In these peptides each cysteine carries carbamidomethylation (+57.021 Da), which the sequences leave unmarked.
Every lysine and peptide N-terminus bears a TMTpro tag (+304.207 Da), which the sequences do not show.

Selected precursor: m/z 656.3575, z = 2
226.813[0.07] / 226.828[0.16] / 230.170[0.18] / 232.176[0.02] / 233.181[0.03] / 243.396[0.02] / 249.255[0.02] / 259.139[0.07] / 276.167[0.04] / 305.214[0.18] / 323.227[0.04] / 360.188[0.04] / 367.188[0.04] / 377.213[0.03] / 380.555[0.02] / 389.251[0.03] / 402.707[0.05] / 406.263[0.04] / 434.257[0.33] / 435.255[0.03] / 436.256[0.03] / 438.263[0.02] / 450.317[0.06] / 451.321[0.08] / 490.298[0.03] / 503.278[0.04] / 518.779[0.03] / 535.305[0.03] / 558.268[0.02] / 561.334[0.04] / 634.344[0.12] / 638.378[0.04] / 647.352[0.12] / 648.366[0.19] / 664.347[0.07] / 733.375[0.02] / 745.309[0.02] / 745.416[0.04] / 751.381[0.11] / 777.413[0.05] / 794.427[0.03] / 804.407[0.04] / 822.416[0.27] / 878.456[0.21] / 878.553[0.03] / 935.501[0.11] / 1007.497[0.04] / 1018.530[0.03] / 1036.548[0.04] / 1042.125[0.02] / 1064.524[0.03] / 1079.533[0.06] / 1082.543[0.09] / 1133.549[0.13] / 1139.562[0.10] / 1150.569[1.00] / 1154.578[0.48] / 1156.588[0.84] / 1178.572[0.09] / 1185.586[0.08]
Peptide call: ETESALTTR
Match probability: 99%
Modifications: only the fixed ones; Formula: C48[13C]7H95N13[15N]2O21; Calculated monoisotopic mass: 1310.7002 Da; Explained intensity: 34%; Bonds covered: 7 of 8; Precursor neutral mass: 1310.700 Da
What each peak is: b1+ 434.257 | b5+ 822.416 | y8+ 878.456 | y6+ 648.366 | whole tag 305.214 | precursor-H2O++ 647.352 | b6+ 935.501 | b4+ 751.381 | y2-NH3+ 259.139 | b3+ 664.347 | y7+ 777.413 | a1+ 406.263 | y3-NH3+ 360.188 | b5-H2O+ 804.407 | y2+ 276.167 | b7+ 1036.548 | y5+ 561.334 | b7-H2O+ 1018.530 | y4+ 490.298 | a5+ 794.427 | y3+ 377.213 | b2+ 535.305 | b4-H2O+ 733.375

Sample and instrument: The peptides come from proteins digested with trypsin. Measurements were performed with Orbitrap Fusion Lumos as the instrument.